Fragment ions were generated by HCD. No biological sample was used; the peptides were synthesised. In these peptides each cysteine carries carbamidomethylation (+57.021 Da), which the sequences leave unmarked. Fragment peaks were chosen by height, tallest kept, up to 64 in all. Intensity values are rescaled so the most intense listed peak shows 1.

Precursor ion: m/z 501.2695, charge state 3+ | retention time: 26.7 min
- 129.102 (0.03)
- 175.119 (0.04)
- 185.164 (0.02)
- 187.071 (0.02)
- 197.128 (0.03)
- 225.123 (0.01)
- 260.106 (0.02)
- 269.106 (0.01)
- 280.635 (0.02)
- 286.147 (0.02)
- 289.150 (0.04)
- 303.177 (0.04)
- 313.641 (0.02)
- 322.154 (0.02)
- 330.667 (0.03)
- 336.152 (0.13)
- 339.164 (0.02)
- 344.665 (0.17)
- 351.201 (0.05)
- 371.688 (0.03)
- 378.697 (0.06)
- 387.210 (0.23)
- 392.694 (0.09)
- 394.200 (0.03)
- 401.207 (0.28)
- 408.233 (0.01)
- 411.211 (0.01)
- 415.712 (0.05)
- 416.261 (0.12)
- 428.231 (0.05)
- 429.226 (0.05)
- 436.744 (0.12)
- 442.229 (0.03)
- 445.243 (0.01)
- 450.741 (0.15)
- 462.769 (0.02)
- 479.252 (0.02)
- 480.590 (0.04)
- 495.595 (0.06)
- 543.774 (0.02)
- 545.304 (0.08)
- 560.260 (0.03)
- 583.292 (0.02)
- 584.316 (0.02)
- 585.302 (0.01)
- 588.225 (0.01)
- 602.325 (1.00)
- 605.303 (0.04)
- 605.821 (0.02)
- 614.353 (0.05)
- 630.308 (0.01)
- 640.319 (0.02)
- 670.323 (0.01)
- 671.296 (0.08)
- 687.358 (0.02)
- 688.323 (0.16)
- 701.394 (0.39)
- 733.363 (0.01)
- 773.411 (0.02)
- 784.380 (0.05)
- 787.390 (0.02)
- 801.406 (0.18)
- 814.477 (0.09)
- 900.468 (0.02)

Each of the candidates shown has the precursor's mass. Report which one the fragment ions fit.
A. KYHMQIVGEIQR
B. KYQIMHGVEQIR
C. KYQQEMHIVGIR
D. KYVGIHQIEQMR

A, that is, KYHMQIVGEIQR. Matched b and y ion counts: 21 for A, 11 for B, 4 for C and 3 for D.

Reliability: confident, 99%
Assigned peaks:
- 175.119: y(1)
- 187.071: internal GE
- 260.106: internal MQ
- 269.106: internal HM
- 280.635: b(4)²⁺
- 303.177: y(2)
- 336.152: b(5)-NH3²⁺
- 344.665: b(5)²⁺
- 351.201: y(6)²⁺
- 392.694: b(6)-NH3²⁺
- 401.207: b(6)²⁺
- 411.211: b(3)-H2O
- 416.261: y(3)
- 429.226: b(3)
- 442.229: b(7)-NH3²⁺
- 450.741: b(7)²⁺
- 462.769: y(8)-H2O²⁺
- 479.252: b(8)²⁺
- 495.595: p-NH3³⁺
- 543.774: b(9)²⁺
- 545.304: y(4)
- 560.260: b(4)
- 584.316: y(5)-H2O
- 585.302: y(5)-NH3
- 602.325: y(5)
- 605.821: y(10)²⁺
- 671.296: b(5)-NH3
- 687.358: y(11)²⁺
- 688.323: b(5)
- 701.394: y(6)
- 773.411: a(6)
- 784.380: b(6)-NH3
- 801.406: b(6)
- 814.477: y(7)
- 900.468: b(7)